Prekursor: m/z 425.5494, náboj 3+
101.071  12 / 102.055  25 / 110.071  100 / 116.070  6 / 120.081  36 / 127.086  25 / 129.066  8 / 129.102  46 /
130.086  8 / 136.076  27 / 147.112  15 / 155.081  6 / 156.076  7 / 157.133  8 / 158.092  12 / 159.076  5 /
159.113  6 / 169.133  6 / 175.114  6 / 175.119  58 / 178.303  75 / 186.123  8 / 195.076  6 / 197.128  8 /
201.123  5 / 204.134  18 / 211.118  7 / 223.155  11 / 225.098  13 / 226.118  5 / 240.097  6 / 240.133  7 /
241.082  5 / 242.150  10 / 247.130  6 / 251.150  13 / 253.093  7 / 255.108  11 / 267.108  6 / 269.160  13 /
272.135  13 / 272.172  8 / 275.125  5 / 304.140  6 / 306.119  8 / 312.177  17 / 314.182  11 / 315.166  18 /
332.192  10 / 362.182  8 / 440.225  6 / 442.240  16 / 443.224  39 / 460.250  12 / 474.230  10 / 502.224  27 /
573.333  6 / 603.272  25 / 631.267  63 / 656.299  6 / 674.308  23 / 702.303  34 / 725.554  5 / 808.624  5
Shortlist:
#1 DRTEEAIQQGK 99%
Mods: none | Formula: C51H87N17O21 | Monoisotopic mass: 1273.6262 Da | Source protein: Tyrosinase copper-binding domain-containing protein (O3P69_015327, A0AAW0T6A2) | Protein's organism: Scylla paramamosain | Observed mass: 1273.626 Da | Order taken from the database: D1-R2, T3-E4
Peaks accounted for:
101.071: immonium Q
102.055: immonium E
129.102: y1-H2O
130.086: y1-NH3
147.112: y1
186.123: y2-H2O
204.134: y2
255.108: b2-NH3
272.135: b2
314.182: y3-H2O
315.166: y3-NH3
332.192: y3
442.240: y4-H2O
443.224: y4-NH3
460.250: y4
474.230: a4
502.224: b4
573.333: y5
603.272: a5
631.267: b5
674.308: a6
702.303: b6

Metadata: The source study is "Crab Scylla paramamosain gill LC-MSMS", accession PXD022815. The sample was sourced from Scylla paramamosain. Digestion enzyme: trypsin. Fragmentation by HCD; spectra measured on Orbitrap Fusion Lumos.